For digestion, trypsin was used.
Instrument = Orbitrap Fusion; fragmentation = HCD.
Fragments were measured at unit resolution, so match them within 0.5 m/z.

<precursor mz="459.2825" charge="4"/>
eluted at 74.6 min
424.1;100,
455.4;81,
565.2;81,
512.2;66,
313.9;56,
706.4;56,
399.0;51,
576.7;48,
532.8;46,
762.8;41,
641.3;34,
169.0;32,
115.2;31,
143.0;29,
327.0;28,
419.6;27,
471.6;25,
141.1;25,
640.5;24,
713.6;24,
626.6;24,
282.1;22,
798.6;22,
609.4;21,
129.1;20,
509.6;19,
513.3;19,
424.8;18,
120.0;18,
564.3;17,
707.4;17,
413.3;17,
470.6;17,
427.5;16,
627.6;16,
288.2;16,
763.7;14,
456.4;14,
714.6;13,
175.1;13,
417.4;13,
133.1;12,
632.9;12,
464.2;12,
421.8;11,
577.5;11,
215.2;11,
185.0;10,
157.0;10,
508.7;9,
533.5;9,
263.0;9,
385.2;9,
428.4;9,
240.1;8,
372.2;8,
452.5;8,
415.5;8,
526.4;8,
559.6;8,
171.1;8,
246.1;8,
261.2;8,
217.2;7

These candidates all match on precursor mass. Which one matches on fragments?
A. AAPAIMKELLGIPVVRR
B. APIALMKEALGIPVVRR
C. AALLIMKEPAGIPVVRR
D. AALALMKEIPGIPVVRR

Final answer: A, AAPAIMKELLGIPVVRR.

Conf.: 99%
Interpreted peaks:
115.2,a2
143.0,b2
175.1,y1
240.1,b3
313.9,y5++
399.0,y7++
413.3,y3-NH3
424.1,b5
455.4,y8++
512.2,y9++
526.4,y14-H2O+++
576.7,y10++
626.6,y5
640.5,y11++
706.4,y12++
762.8,y13++